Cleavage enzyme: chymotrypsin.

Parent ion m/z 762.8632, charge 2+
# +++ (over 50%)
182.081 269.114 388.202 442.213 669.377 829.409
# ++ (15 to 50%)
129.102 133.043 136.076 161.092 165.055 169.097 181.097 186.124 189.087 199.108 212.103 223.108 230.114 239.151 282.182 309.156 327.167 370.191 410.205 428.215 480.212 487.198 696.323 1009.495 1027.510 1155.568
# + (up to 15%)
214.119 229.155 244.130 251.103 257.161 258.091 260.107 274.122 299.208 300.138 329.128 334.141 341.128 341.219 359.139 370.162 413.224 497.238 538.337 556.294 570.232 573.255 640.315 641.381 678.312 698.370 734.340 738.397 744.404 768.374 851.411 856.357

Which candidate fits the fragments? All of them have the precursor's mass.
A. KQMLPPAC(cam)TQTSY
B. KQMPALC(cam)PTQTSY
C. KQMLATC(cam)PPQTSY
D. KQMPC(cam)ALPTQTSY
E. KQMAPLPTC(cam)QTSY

B, namely KQMPALC(cam)PTQTSY.

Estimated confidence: confident
Peak identities:
mz,ion
133.043,immonium C(cam)
136.076,immonium Y
161.092,int(TS-CO)
169.097,int(PA)
181.097,int(PT-H2O)
182.081,y1
189.087,int(TS)
199.108,int(PT)
212.103,int(TQ-H2O)
230.114,int(TQ)
239.151,b2-H2O
251.103,y2-H2O
257.161,b2
258.091,int(C(cam)P)
260.107,int(QM)
269.114,y2
274.122,int(LC(cam))
282.182,int(PAL)
300.138,int(MPA)
309.156,int(PTQ-H2O)
327.167,int(PTQ)
341.128,int(C(cam)PT-H2O)
359.139,int(C(cam)PT)
370.162,y3
370.191,b3-H2O
388.202,b3
413.224,int(MPAL)
428.215,int(PTQT)
442.213,int(PALC(cam))
480.212,y4-H2O
487.198,int(C(cam)PTQ)
556.294,b5
640.315,int(PALC(cam)PT)
641.381,a6
669.377,b6
678.312,y6-H2O
696.323,y6
829.409,b7
856.357,y7
1009.495,b9-H2O
1027.510,b9
1155.568,b10